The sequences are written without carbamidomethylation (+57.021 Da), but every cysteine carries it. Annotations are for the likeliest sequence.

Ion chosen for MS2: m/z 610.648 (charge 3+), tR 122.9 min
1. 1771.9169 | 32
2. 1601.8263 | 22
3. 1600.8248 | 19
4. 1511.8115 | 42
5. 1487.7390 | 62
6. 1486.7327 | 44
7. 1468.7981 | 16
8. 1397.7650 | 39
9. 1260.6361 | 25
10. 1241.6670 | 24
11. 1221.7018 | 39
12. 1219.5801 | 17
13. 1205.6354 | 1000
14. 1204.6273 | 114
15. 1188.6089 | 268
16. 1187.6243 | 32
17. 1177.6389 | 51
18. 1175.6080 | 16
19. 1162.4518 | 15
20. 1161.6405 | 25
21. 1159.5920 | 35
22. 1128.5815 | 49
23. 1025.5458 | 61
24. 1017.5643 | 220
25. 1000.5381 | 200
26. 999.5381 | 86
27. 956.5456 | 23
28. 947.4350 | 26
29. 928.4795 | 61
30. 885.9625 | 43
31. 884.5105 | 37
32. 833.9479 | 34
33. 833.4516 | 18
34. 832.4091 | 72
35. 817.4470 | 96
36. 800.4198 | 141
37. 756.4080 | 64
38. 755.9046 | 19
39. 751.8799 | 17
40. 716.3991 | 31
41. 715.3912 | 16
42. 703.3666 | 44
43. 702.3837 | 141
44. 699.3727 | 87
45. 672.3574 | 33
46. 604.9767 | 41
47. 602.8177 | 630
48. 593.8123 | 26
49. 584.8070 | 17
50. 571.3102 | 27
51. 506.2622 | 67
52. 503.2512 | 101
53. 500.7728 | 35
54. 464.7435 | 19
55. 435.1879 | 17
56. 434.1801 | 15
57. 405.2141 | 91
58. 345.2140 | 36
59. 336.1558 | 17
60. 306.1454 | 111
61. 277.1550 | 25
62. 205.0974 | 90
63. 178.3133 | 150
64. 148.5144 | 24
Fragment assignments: 336.1558 is y3 +GPY, 1175.6080 is y10, 751.8799 is y13^2 +EPT, 434.1801 is z4, 703.3666 is z6 +IR, 832.4091 is z7 +E, 947.4350 is z8 +D, 1159.5920 is z10 +VI, 1260.6361 is z11 +T, 1486.7327 is z13 +EP, 800.4198 is z14^2 +L, 345.2140 is c3 +VDL, 571.3102 is c5 +EP, 672.3574 is c6 +T, 884.5105 is c8 +VI, 999.5381 is c9 +D, 1128.5815 is c10 +E, 1241.6670 is c11 +I, 1397.7650 is c12 +R, 1511.8115 is c13 +N, 756.4080 is c13^2, 833.4516 is c15^2 +GP, 435.1879 is z4+H, 1487.7390 is z13+H, 1600.8248 is z14+H, 604.9767 is parent-NH3^3, 833.9479 is c15^2 iso1, 1601.8263 is z14+H iso1
Proposed peptide: VDLEPTVIDEIRNGPY [firm, 99%]
Modified residues: none; Formula: C81H128N20O28; Monoisotopic mass: 1828.9207 Da; Share of listed intensity explained: 22%; Backbone bonds with an ion: 11 of 15; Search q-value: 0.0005; From protein: Tubulin alpha-4A chain (TUBA4A, P68366); Protein positions: 68-83; Residues the ladder does not order: V1-D2, E4-P5, V7-I8, G14-P15

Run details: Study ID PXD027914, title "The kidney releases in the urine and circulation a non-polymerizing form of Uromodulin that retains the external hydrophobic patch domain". The material is from Homo sapiens. Experimental condition: method: Orbitrap Fusion Lumos, chymotrypsin digest, EThcD. The enzyme used for digestion was chymotrypsin. The experiment used EThcD for fragmentation.